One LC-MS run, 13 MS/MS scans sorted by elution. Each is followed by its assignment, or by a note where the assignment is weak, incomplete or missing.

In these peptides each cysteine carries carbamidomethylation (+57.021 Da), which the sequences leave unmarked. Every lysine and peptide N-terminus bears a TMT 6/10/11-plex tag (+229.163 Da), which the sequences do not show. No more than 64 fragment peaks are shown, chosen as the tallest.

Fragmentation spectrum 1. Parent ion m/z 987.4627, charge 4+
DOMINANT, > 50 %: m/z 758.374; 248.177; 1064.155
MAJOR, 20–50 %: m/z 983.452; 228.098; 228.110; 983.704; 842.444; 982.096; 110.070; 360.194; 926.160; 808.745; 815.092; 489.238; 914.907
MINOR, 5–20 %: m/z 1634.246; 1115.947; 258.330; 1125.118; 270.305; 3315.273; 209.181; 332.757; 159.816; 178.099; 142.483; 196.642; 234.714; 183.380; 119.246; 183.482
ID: no peptide assigned
Measured neutral mass: 3945.822 Da

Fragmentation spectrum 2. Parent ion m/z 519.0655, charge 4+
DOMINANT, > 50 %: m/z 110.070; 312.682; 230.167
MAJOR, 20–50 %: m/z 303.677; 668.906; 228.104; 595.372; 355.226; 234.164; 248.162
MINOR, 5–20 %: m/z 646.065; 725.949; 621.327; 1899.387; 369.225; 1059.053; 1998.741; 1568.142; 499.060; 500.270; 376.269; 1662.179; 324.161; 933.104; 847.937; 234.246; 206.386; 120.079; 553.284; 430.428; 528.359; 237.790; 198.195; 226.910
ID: unassigned
Measured neutral mass: 2072.233 Da

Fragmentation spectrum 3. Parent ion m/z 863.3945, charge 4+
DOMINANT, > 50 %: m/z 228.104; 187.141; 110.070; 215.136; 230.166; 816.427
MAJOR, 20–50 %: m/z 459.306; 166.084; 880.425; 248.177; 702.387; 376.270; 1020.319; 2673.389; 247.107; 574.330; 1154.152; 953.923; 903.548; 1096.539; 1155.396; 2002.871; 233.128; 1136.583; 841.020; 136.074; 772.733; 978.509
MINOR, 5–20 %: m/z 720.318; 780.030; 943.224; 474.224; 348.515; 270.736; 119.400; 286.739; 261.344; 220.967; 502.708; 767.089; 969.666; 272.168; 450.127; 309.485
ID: none found
Measured neutral mass: 3449.549 Da

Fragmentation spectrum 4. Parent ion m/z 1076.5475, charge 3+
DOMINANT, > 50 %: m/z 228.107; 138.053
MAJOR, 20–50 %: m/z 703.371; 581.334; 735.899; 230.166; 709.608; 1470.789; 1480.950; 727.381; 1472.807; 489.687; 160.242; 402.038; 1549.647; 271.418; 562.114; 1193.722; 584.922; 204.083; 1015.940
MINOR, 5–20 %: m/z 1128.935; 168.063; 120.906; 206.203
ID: DVATSPISPTENNTTPPDALTRNTEK (confidence 40%)
Measured neutral mass: 3226.621 Da
Assignments: {"703.371": "b5", "581.334": "y8^2+", "735.899": "y11^2+", "1470.789": "y11"}

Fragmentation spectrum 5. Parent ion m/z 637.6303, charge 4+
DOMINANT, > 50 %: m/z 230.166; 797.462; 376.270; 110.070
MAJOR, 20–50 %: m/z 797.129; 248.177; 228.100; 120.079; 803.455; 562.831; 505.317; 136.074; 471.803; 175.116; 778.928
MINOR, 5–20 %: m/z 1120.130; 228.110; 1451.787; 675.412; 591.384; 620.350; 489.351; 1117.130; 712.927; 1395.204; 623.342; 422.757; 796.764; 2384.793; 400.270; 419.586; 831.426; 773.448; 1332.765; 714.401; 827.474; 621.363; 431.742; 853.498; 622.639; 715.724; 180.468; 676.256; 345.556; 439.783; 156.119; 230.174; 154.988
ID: ANVAKPGLVDDFEKK (confidence 85%)
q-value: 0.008 | Source protein: ATP synthase peripheral stalk subunit d, mitochondrial (Atp5pd, Q9DCX2) | Protein positions: 59-73 | Taxon: Mus musculus | Measured neutral mass: 2546.492 Da | Residues whose order the peaks leave open: A1-K5, P6-V9, F12-K14
Assignments: {"230.166": "cleaved tag", "376.270": "y1", "120.079": "immonium F", "803.455": "y10^2+", "562.831": "y5^2+", "505.317": "y4^2+", "471.803": "b5^2+", "620.350": "y6^2+"}

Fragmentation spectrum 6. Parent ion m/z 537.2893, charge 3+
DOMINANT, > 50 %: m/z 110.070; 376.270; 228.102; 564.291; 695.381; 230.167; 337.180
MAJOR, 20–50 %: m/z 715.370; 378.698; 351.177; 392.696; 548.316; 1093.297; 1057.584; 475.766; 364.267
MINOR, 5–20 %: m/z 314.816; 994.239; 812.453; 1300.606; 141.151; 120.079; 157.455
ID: no confident match
Measured neutral mass: 1608.846 Da

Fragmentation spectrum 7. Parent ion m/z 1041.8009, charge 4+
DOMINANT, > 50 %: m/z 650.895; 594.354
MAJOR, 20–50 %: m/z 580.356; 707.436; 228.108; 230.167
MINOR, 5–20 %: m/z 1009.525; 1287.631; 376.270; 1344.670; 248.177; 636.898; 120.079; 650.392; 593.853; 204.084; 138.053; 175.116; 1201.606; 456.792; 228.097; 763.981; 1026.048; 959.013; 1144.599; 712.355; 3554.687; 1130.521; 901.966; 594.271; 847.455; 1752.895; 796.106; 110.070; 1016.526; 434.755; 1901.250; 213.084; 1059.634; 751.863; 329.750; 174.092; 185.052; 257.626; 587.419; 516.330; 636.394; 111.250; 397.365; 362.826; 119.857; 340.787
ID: KVPEFQLLIGDDATAQLKESVGGDTEAM(+15.99)ASALR (confidence 60%)
Measured neutral mass: 4163.174 Da
Assignments: {"650.895": "b7^2+", "594.354": "b6^2+", "707.436": "b8^2+", "230.167": "cleaved tag", "120.079": "immonium F", "175.116": "y1", "456.792": "b4^2+", "763.981": "b9^2+", "1130.521": "y12-64", "587.419": "b1"}

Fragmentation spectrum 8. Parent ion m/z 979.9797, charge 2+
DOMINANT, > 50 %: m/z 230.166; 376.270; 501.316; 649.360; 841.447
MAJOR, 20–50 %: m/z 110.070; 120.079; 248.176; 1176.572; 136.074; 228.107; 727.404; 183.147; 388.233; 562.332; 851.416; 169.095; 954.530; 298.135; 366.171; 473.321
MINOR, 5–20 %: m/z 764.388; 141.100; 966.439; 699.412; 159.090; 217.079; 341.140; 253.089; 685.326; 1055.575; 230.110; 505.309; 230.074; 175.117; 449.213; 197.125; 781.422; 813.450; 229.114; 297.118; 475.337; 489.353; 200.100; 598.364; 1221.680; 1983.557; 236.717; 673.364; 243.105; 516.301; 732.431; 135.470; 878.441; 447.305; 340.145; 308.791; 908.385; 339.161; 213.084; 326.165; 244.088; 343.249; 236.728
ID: not identified
Measured neutral mass: 1957.945 Da

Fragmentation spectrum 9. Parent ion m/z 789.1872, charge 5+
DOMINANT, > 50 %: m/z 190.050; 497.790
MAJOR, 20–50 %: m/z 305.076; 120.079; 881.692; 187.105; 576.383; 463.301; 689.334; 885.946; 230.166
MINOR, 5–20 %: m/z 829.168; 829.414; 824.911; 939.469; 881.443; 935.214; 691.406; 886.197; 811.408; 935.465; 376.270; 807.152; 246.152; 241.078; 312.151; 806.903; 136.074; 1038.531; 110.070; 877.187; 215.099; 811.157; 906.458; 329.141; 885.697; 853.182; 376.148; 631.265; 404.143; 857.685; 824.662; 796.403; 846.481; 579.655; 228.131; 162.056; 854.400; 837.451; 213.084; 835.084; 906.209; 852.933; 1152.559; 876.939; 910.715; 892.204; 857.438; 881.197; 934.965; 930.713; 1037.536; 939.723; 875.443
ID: no confident match
Measured neutral mass: 3940.900 Da

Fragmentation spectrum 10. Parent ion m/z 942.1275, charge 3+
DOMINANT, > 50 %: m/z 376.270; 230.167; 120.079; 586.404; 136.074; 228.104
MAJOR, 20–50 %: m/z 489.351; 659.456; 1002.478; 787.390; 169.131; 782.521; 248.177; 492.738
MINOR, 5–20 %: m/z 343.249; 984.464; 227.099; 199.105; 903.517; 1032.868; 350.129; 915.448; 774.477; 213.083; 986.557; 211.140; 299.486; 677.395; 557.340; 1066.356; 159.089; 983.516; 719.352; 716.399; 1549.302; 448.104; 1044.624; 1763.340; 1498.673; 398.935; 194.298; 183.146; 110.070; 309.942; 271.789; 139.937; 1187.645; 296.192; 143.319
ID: no reliable match
Measured neutral mass: 2823.361 Da

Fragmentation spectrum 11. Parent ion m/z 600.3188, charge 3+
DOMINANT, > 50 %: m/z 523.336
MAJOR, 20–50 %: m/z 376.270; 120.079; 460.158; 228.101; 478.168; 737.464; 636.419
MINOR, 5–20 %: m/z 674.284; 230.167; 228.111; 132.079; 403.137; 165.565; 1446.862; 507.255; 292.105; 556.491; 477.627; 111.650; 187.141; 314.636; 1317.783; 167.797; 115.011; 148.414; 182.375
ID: no peptide assigned
Measured neutral mass: 1797.935 Da

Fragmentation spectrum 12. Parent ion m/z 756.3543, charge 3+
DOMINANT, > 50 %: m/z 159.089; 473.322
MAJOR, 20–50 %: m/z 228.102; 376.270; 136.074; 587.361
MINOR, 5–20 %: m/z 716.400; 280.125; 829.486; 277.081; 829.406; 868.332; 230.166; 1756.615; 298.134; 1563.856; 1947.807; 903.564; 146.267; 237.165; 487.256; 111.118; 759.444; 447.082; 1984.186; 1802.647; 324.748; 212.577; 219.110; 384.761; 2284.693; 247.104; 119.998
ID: no reliable match
Measured neutral mass: 2266.041 Da

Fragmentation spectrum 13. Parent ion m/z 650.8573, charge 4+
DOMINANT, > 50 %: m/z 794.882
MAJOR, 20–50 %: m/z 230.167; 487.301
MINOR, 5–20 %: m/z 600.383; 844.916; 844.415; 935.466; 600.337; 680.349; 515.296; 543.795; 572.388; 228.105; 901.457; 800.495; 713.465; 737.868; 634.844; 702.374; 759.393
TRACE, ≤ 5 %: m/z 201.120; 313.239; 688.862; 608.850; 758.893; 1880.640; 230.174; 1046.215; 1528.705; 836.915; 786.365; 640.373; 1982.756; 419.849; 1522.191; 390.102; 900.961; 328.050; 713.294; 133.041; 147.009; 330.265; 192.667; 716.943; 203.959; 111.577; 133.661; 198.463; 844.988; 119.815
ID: none found
Measured neutral mass: 2599.400 Da

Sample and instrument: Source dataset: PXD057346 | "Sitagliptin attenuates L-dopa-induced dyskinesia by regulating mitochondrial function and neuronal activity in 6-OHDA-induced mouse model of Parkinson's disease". Sample source (organism): Mus musculus. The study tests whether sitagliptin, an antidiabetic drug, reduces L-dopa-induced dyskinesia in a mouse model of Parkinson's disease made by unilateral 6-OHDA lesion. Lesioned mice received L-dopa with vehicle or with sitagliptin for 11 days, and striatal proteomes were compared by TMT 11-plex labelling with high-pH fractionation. Sample conditions: run type: fraction series; material: striatum; mixed conditions: vehicle + L-dopa and sitagliptin + L-dopa; fraction: fraction 11. Protein cleavage by trypsin. These are HCD spectra acquired on Orbitrap Exploris 240.